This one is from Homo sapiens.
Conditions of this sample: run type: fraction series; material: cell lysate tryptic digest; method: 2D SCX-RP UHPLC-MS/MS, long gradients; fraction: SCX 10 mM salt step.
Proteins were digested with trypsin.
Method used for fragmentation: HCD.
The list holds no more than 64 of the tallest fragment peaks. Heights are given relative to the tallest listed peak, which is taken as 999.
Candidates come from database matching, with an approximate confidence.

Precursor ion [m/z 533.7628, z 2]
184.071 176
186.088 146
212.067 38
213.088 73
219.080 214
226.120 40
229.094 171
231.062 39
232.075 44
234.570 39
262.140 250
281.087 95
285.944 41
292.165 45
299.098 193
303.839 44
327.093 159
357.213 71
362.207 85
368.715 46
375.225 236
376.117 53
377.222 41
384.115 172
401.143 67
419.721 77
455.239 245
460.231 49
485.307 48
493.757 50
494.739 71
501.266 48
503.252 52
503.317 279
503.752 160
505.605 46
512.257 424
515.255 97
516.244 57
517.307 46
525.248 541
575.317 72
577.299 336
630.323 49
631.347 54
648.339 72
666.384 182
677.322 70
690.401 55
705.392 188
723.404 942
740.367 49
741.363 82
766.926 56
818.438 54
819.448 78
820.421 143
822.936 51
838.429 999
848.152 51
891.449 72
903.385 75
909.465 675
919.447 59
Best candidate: (carb)-NADGYKLDK
Posterior probability: 0.99
Modified residues: carbamylation on the N-terminus
Formula: C45H71N13O17
Monoisotopic mass: 1065.5091 Da
Precursor error: +1.8 ppm
Protein match: Eukaryotic translation initiation factor 3 subunit B (EIF3B, P55884)
Location: 249-257
Protein's organism: Homo sapiens
Observed mass: 1065.511 Da
Assigned peaks: 262.140 is y2+ +DK, 375.225 is y3+ +L, 503.317 is y4+ +K, 666.384 is y5+ +Y, 723.404 is y6+ +G, 362.207 is y6++, 838.429 is y7+ +D, 419.721 is y7++, 909.465 is y8+ +A, 455.239 is y8++, 229.094 is b2+ +(carb)-NA, 401.143 is b4+ +DG, 357.213 is y3-H2O+, 485.307 is y4-H2O+, 705.392 is y6-H2O+, 820.421 is y7-H2O+, 212.067 is b2-NH3+, 327.093 is b3-NH3+, 384.115 is b4-NH3+, 903.385 is b8-NH3+, 525.248 is p-NH3++, 292.165 is int(YK)